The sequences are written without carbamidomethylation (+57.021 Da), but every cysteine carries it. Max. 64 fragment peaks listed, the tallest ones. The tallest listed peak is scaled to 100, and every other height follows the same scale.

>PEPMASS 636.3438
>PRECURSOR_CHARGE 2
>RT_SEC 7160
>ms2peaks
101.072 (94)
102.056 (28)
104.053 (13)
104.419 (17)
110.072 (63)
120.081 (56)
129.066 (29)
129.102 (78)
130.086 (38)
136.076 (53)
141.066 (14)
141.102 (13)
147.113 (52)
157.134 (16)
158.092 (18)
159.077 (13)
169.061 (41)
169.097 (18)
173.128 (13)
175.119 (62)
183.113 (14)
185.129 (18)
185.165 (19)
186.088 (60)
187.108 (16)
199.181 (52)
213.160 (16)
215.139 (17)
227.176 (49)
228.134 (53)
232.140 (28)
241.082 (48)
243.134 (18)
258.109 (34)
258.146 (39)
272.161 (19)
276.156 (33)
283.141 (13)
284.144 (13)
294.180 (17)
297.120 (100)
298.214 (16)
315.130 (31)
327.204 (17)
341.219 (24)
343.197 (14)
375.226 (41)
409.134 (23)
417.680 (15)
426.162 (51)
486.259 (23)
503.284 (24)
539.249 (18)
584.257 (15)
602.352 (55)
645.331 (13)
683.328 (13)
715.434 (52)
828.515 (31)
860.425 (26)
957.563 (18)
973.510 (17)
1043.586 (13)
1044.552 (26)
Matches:
1. EGQELIVQVEK: 99%
Modified residues: none
Chemical formula: C55H94N14O20
Precursor mass error: -3.0 ppm
Source protein: Ribonuclease E (rne, A0A0H3LUC4)
Position in protein: 95-105
Organism: Bordetella bronchiseptica
Peak identities: 297.12 -> b3-H2O | 101.07 -> Imm-Q | 129.10 -> y1-H2O | 602.35 -> y5 | 715.43 -> y6 | 147.11 -> y1 | 426.16 -> b4-H2O | 375.23 -> y3 | 169.06 -> b2-H2O | 258.15 -> y2-H2O | 130.09 -> y1-NH3 | 276.16 -> y2 | 828.52 -> y7 | 315.13 -> b3 | 102.06 -> a1 | 503.28 -> y4 | 341.22 -> internal-IVQ | 486.26 -> y4-NH3 | 539.25 -> b5-H2O | 957.56 -> y8 | 327.20 -> internal-VQV | 159.08 -> a2
Likely interfering peptide: LLALSQNVGAER (2+, m/z 635.86): 175.12 -> y1 | 227.18 -> b2 | 298.21 -> b3 | 645.33 -> y6 | 860.43 -> y8 | 973.51 -> y9

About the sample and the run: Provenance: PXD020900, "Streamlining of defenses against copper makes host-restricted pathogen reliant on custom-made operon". The sample is from Bordetella bronchiseptica. Recorded for this sample: material: cells; medium: Stainer-Scholte medium. Protease for the digest: trypsin. Data were collected on Q Exactive.